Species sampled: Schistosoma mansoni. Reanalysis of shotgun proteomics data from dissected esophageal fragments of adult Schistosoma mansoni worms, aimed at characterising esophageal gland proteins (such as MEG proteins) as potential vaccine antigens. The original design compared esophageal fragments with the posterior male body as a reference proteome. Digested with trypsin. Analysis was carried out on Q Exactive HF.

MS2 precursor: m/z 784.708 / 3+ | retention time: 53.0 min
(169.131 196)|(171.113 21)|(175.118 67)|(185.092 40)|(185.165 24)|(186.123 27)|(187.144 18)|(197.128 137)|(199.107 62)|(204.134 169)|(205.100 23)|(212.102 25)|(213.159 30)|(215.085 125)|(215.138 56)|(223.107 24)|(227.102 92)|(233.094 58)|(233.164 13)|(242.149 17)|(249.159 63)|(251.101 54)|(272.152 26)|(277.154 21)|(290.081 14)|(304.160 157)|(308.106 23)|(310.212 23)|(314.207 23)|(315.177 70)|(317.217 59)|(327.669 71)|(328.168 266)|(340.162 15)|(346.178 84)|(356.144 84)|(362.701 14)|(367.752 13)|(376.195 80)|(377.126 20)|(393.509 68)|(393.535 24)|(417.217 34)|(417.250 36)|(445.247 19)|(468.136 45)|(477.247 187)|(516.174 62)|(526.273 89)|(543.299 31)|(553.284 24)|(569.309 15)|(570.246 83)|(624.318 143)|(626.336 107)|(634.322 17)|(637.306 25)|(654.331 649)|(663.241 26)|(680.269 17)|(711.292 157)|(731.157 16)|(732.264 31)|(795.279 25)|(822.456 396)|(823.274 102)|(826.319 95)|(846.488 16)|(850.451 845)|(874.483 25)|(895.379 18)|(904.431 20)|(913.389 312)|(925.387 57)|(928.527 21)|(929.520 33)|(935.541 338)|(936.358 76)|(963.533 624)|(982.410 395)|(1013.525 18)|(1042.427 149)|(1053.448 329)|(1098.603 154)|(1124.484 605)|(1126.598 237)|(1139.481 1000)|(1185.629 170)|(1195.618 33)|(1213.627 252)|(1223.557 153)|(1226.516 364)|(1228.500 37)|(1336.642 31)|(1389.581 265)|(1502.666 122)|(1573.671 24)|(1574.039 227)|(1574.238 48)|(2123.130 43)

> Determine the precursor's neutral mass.
2351.102 Da = 3 × (m/z − 1.00728).

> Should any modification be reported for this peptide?
Yes, record carbamidomethylation on C15 and carbamidomethylation on C17.

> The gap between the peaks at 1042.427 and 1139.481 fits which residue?
The spacing of 97.054 matches proline (P), whose residue mass is 97.053.

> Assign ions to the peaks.
171.113 IG internal; 185.092 SP internal; 185.165 VI-CO internal; 186.123 y2-H2O; 197.128 PV internal; 199.107 PE-CO internal; 204.134 y2; 212.102 PN internal; 213.159 VI internal; 223.107 YS-CO internal; 227.102 PE internal; 249.159 IY-CO internal; 251.101 YS internal; 277.154 IY internal; 290.081 EC(cam) internal; 308.106 C(cam)F internal; 310.212 PVI internal; 315.177 b3; 317.217 y3; 327.669 b6(2+); 340.162 PNQ internal; 356.144 PEE internal; 376.195 b7(2+); 417.217 b8-NH3(2+); 468.136 C(cam)FC(cam) internal; 477.247 y4; 516.174 PEEC(cam) internal; 526.273 b5; 570.246 y9(2+); 624.318 y5; 626.336 a6; 637.306 b6-NH3; 654.331 b6; 663.241 PEEC(cam)F internal; 822.456 a8; 823.274 PEEC(cam)FC(cam) internal; 850.451 b8; 895.379 y7-H2O; 913.389 y7; 935.541 a9; 963.533 b9; 1042.427 y8; 1098.603 a10; 1126.598 b10; 1139.481 y9; 1185.629 a11; 1195.618 b11-H2O; 1213.627 b11; 1226.516 y10; 1389.581 y11; 1502.666 y12

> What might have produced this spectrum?
TGRPNQPVIYSPEEC(cam)FC(cam)IGK (confident)
Probably mixed in: MTLVAAGVDYEDER (2+), giving 175.118 y1; 233.094 b2; 304.160 y2; 346.178 b3; 445.247 b4; 711.292 y5; 826.319 y6; 925.387 y7; 982.410 y8; 1053.448 y9; 1124.484 y10; 1223.557 y11; 1336.642 y12